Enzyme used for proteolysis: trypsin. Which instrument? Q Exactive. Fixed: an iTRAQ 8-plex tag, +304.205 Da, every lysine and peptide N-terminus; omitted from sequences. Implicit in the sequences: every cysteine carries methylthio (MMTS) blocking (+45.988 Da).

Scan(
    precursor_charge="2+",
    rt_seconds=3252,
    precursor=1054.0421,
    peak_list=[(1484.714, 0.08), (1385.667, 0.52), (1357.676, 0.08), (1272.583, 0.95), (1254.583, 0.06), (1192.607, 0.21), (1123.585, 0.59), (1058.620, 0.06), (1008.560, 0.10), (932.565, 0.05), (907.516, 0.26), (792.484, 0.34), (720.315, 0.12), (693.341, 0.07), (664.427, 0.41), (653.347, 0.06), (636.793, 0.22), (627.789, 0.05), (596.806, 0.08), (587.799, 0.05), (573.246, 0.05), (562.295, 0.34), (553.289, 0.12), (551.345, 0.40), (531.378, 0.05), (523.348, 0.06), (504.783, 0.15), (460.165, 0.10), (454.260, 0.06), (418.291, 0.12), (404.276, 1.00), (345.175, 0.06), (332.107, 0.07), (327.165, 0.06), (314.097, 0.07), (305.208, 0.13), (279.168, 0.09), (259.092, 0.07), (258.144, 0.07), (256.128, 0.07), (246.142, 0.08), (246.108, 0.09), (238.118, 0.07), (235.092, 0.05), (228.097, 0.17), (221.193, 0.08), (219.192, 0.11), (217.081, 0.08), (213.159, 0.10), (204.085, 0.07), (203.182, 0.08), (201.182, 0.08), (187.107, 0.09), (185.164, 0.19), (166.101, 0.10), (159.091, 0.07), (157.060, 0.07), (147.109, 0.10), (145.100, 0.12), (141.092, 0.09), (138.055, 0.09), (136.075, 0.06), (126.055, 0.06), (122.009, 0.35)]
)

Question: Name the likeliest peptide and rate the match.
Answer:
- VFLQDTDCLVSSAVLF 0.99

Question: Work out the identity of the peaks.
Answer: 185.16 internal LV-CO; 187.11 internal VS; 213.16 internal LV; 217.08 internal DT; 228.10 internal SSA-H2O; 246.11 internal SSA; 258.14 internal SAV; 279.17 y2; 305.21 whole tag; 314.10 internal DTD-H2O; 332.11 internal DTD; 345.18 internal VSSA; 404.28 b1; 460.17 internal QDTD; 523.35 a2; 551.35 b2; 664.43 b3; 792.48 b4; 907.52 b5; 1008.56 b6; 1123.59 b7; 1254.58 b8-H2O; 1272.58 b8; 1357.68 a9; 1385.67 b9; 1484.71 b10

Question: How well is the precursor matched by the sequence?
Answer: The m/z should be 1054.0415 in theory, so the error is +0.6 ppm.

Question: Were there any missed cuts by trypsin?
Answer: No.